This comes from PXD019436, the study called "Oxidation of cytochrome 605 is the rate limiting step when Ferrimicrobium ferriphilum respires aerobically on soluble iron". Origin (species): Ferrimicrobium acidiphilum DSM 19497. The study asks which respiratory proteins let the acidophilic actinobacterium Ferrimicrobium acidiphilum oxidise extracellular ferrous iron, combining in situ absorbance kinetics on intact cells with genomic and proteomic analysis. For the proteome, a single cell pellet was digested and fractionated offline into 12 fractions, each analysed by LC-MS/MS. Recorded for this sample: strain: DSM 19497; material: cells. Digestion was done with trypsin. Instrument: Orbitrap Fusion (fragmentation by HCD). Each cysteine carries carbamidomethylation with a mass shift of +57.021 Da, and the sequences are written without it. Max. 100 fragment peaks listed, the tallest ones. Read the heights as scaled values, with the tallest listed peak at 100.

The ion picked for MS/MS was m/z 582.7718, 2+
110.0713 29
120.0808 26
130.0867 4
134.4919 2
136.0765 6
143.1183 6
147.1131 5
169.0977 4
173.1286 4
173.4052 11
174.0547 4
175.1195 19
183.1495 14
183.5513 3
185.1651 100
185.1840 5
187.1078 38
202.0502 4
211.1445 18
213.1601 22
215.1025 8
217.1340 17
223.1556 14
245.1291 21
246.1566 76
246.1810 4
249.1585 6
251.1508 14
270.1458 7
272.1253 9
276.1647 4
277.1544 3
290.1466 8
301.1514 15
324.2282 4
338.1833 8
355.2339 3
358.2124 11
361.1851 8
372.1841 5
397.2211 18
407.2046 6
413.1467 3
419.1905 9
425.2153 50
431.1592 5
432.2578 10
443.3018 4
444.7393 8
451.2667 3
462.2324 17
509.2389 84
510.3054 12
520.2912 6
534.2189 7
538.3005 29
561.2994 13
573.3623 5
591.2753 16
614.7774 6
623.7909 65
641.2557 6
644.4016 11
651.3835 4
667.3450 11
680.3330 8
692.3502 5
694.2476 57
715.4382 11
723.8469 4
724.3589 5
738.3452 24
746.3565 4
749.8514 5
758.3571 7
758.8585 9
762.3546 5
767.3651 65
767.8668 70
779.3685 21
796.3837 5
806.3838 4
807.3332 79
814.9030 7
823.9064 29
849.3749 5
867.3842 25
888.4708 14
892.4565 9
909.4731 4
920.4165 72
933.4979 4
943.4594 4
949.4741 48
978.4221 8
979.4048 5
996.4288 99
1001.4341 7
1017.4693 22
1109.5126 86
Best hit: FPLLCDEDR
Match probability: 99%
Formula: C50H77N13O17S | Calculated monoisotopic mass: 1163.5281 Da | Explained intensity: 24% | Backbone bonds with an ion: 8 of 8 | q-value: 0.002 | Source protein: thioredoxin-dependent peroxiredoxin (bcp1, A0A0D8FXG0) | Protein positions: 89-97 | Protein's organism: Ferrimicrobium acidiphilum | Order not fixed by the main ion series: none
Fragment matches:
  175.1195 y1 +R
  290.1466 y2 +D
  419.1905 y3 +E
  534.2189 y4 +D
  694.2476 y5 +C
  807.3332 y6 +L
  920.4165 y7 +L
  1017.4693 y8 +P
  509.2389 y8^2
  245.1291 b2 +FP
  358.2124 b3 +L
  746.3565 b6 +LCD
  217.1340 a2
  324.2282 int PLL
  120.0808 F immonium